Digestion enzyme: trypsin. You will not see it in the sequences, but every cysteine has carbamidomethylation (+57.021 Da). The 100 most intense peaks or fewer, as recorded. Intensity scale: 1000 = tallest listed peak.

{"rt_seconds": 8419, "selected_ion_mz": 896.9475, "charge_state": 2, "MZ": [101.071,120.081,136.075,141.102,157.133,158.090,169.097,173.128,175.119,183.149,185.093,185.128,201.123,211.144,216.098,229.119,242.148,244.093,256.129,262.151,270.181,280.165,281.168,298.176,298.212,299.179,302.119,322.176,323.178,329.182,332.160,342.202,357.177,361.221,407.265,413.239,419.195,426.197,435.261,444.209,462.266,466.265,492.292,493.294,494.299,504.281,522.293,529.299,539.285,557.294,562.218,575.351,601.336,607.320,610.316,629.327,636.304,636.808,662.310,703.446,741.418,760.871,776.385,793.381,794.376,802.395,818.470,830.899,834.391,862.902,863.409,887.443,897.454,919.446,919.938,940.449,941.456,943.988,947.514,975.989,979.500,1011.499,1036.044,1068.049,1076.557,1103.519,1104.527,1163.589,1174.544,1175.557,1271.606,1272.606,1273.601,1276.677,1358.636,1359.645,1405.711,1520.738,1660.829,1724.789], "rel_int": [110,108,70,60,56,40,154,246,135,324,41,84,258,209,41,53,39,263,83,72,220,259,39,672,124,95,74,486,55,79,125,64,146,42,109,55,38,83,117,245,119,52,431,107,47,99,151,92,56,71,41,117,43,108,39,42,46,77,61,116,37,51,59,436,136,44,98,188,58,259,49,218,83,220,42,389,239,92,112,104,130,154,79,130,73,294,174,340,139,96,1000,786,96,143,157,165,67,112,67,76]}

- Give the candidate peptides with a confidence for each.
    (-17.03)-QLPLSPAYFGEDGIFR, probability 0.99

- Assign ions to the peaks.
  1271.61 -> y(11), 1272.61 -> y(11) isotope, 298.18 -> int(PLS), 322.18 -> b(3), 793.38 -> y(7), 492.29 -> y(4), 940.45 -> y(8), 1103.52 -> y(9), 280.17 -> int(PLS-18), 941.46 -> y(8) isotope, 1104.53 -> y(9) isotope, 1359.65 -> b(13) isotope, 1358.64 -> b(13), 522.29 -> b(5), 1174.54 -> y(10), 175.12 -> y(1), 332.16 -> int(PAY), 435.26 -> b(4), 101.07 -> Q immonium, 407.27 -> a(4), 607.32 -> y(5), 120.08 -> F immonium, 493.29 -> y(4) isotope, 504.28 -> b(5)-18, 1273.60 -> y(11) 2nd isotope, 1175.56 -> y(10) isotope, 299.18 -> int(PLS) isotope, 256.13 -> int(SPA), 136.08 -> Y immonium, 776.39 -> y(14)-17(2+), 323.18 -> b(3) isotope, 466.27 -> int(PLSPA), 494.30 -> a(5), 636.30 -> y(11)(2+), 601.34 -> b(6)-18, 629.33 -> int(PLSPAY), 158.09 -> y(1)-17, 281.17 -> int(PLS-18) isotope, 419.20 -> int(SPAY)
Another precursor seems to contribute: SLQDIIAILGM(+15.99)DELSEEDKLTVSR [z=3] - 201.12 -> b(2), 262.15 -> y(2), 329.18 -> b(3), 361.22 -> y(3), 444.21 -> b(4), 462.27 -> y(4), 557.29 -> b(5), 575.35 -> y(5), 703.45 -> y(6), 741.42 -> b(7), 818.47 -> y(7), 947.51 -> y(8), 1076.56 -> y(9), 1163.59 -> y(10), 1276.68 -> y(11), 1405.71 -> y(12), 1520.74 -> y(13), 1724.79 -> y(15)